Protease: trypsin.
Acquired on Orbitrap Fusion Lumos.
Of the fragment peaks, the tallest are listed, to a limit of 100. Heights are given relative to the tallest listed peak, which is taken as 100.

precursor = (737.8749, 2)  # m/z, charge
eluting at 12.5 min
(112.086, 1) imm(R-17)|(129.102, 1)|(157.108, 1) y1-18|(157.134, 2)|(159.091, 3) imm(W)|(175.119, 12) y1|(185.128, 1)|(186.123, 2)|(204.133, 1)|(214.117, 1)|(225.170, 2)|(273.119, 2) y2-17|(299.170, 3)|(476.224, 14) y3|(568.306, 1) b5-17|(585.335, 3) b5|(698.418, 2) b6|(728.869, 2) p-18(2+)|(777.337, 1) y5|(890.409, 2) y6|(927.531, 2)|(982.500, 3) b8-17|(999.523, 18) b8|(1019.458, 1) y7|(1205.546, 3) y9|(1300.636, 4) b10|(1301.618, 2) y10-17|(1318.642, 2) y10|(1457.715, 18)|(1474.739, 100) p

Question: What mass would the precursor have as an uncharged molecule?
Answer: 1473.735 Da [(m/z − 1.00728) × 2].

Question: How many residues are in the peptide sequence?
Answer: A total of 11 residues.

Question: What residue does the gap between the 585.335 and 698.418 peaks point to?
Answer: The two peaks differ by 113.083; this matches leucine or isoleucine (L/I), residue mass 113.084.

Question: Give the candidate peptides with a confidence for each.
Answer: RLSVEIWDWDR, probability 99%

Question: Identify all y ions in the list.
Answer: y1, y3, y5, y6, y7, y9 and y10.

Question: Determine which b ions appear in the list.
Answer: b5, b6, b8 and b10.

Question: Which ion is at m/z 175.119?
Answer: At m/z 175.119 the ion is y1, which denotes the last residue (R), charge 1+.

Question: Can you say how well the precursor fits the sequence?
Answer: Error -0.8 ppm vs. calculated m/z 737.8755.